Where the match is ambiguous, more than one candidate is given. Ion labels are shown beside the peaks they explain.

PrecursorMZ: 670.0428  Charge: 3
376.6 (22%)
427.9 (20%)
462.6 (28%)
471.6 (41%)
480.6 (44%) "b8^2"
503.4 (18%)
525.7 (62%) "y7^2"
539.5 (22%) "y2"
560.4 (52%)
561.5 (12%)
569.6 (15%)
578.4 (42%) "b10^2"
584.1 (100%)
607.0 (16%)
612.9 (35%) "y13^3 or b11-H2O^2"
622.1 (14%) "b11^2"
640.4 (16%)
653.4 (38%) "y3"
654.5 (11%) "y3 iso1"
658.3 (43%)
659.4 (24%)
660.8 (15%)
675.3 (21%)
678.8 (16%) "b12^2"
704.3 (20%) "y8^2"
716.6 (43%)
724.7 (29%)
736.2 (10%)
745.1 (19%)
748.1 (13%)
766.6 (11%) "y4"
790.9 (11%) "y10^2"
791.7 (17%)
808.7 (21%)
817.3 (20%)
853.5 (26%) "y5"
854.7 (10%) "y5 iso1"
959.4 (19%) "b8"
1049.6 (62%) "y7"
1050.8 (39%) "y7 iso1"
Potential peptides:
1. GDSPASSK[+229.1629]PVSINYK[+229.1629] - 99%
PTMs: a TMT 6/10/11-plex tag on K8 and a TMT 6/10/11-plex tag on K15 | Molecular formula: C83[13C]8H148N20[15N]2O28 | Monoisotopic mass: 2007.1043 Da | Mass error: +1.2 ppm | Source protein: Fibronectin (Fn1, P11276) | Organism: Mus musculus | Measured neutral mass: 2007.107 Da | Stretches of unproven order: G1-A5, P9-V10, Y14-K15

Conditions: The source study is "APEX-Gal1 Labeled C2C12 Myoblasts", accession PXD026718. This sample is of Mus musculus origin. Lysate methanol-precipitated, dissolved in urea, reduced with TCEP, alkylated with iodoacetamide, biotinylated proteins enriched on streptavidin beads, trypsin digested, TMT labeled and pooled; EASY PepMap RSLC C18 nanoLC on Orbitrap Fusion Tribrid. Conditions of this sample: strain: C2C12; material: myoblast cells; treatment: APEX-galectin-1 proximity labeling; extract: streptavidin enrichment of biotinylated proteins. Protein digestion was performed with trypsin. Mass spectrometer Orbitrap Fusion, fragmentation CID. Expect fragment mass errors of up to 0.5 m/z.